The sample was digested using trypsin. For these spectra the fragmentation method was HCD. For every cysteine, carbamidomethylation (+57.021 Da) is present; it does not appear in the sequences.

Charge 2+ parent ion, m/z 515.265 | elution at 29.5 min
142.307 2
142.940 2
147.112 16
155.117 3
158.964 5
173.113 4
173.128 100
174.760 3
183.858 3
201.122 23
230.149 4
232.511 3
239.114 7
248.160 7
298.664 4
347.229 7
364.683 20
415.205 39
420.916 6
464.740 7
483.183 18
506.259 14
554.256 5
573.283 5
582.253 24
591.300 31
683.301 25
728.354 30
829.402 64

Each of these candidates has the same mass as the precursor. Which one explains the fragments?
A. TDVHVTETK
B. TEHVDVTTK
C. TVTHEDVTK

Selected: C, TVTHEDVTK. A count of matched b and y ions gives 3 for A, 4 for B and 11 for C.

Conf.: 99%
Annotated peaks:
- y1+, 147.112
- a2+, 173.128
- b2+, 201.122
- y2-H2O+, 230.149
- int(TH), 239.114
- y2+, 248.160
- y3+, 347.229
- y6++, 364.683
- y7++, 415.205
- y8++, 464.740
- int(THED), 483.183
- parent-H2O++, 506.259
- y5-H2O+, 573.283
- y5+, 591.300
- b6+, 683.301
- y6+, 728.354
- y7+, 829.402